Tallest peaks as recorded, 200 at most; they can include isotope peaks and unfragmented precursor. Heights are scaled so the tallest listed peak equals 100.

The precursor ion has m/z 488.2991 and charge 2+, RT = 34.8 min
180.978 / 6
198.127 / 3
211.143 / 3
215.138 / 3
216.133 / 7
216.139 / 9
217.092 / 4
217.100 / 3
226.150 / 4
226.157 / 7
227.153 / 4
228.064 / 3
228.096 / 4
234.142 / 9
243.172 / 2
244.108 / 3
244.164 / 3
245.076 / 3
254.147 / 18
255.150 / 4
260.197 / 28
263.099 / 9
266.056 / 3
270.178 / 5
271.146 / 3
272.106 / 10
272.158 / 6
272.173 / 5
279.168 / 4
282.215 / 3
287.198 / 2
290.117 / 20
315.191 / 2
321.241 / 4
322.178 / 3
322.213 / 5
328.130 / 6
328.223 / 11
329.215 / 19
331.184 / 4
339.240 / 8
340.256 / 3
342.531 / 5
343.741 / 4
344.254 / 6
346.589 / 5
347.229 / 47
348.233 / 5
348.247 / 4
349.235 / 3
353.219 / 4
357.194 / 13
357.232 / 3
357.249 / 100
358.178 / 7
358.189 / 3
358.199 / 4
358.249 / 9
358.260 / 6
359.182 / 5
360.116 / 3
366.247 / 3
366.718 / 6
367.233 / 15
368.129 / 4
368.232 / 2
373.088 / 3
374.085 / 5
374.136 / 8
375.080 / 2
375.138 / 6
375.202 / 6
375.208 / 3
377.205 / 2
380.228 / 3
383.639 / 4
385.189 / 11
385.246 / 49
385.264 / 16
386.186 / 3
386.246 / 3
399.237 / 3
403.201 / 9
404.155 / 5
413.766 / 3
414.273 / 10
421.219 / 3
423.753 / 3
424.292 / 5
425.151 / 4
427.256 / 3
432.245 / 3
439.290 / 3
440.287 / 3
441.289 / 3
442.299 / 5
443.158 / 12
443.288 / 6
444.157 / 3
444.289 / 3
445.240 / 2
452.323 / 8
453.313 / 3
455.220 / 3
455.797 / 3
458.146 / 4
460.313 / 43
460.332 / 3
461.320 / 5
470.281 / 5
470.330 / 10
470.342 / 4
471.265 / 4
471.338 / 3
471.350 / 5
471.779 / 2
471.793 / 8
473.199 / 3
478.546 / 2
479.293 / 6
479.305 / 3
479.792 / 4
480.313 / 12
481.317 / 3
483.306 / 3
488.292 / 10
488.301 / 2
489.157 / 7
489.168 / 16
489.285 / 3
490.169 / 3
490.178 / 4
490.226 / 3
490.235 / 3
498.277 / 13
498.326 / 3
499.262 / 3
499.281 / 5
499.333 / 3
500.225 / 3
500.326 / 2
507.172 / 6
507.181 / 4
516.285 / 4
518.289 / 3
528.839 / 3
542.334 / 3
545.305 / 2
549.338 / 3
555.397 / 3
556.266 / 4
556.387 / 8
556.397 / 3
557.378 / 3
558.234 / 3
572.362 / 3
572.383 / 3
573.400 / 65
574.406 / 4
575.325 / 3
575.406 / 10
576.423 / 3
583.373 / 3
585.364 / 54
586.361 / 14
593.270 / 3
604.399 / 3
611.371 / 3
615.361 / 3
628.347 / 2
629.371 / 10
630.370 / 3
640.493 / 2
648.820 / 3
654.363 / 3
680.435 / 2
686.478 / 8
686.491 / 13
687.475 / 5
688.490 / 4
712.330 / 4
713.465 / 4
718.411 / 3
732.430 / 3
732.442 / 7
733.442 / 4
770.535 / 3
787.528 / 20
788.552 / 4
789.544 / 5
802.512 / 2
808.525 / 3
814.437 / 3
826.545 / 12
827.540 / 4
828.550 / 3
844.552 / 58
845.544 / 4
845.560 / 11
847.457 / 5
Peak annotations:
ion	m/z
y5	573.400
y8	844.552
GTLL internal	385.246
y3	347.229
y4	460.313
y2	260.197
b3	290.117
y7	787.528
y3-H2O	329.215
y7-H2O²⁺	385.264
b5-H2O	498.277
y8-H2O	826.545
y8 iso1	845.560
TLL internal	328.223
b4-H2O	385.189
b3-H2O	272.106
a5	488.292
b6	629.371
b4	403.201
y6	686.478
GTL internal	272.158
y4-NH3	443.288
precursor-H2O²⁺	479.293
y3 iso1	348.233
b5-H2O iso1	499.281
y4-H2O	442.299
y4 iso1	461.320
b5	516.285
y6²⁺	343.741
precursor-H2O²⁺ iso1	479.792
y5 iso1	574.406
GTLL internal iso1	386.246
b6 iso1	630.370
y3 iso2	349.235
a4	375.208
y4-NH3 iso1	444.289
y2-NH3	243.172
precursor²⁺	488.301
Putative peptide: MGTLLISKI [0.99]
Calculated mass: 974.5834 Da
Precursor error: +0.2 ppm
Share of listed intensity explained: 38%
Bond coverage: 7 of 8
Observed mass: 974.584 Da
Looks chimeric with: EDFDLPKL, charge 2, m/z 488.75; its peaks: b2 245.076, y3 357.249, b4 507.172, y5 585.364, y6 732.430, y7 847.457

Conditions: Derived from Mus musculus. Experimental condition: material: plasma; extract: endogenous peptide extract. Which protease was used? None; the peptides were measured undigested. Tandem mass spectra were obtained on timsTOF HT.